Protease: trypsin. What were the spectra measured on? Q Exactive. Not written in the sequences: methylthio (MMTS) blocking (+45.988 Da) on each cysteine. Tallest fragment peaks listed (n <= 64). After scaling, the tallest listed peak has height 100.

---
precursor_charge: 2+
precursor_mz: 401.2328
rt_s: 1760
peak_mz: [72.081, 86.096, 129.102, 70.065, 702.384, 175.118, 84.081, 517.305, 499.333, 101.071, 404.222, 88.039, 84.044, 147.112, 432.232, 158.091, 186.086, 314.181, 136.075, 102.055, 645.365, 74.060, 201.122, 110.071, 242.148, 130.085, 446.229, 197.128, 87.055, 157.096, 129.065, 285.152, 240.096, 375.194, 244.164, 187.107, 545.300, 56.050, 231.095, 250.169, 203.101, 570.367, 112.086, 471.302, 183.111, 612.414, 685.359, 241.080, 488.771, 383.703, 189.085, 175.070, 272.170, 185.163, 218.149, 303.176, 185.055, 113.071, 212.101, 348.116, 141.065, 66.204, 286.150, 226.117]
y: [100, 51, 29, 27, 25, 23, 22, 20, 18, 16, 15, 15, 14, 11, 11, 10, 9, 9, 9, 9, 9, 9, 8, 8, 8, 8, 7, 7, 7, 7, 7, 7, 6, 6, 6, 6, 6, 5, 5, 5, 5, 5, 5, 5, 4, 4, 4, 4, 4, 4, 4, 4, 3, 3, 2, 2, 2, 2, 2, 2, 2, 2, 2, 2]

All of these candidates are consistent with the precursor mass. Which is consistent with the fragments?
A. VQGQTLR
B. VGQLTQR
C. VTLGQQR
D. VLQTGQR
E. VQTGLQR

B, sequence VGQLTQR. Compare the matched b and y ions: 4 for A, 8 for B, 4 for C, 3 for D and 3 for E.

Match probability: 0.99
Peak assignments:
ion	m/z
y1	175.118
y2	303.176
y3	404.222
y4	517.305
y5	645.365
y6	702.384
b2	157.096
b3	285.152
y1-NH3	158.091
y2-NH3	286.150
y5-H2O++	314.181
y6-NH3	685.359
a2	129.102
int(GQ)	186.086
int(QL)	242.148
immonium V	72.081
immonium T	74.060
immonium Q-NH3	84.044
immonium L/I	86.096
immonium Q	101.071
immonium R-NH3	112.086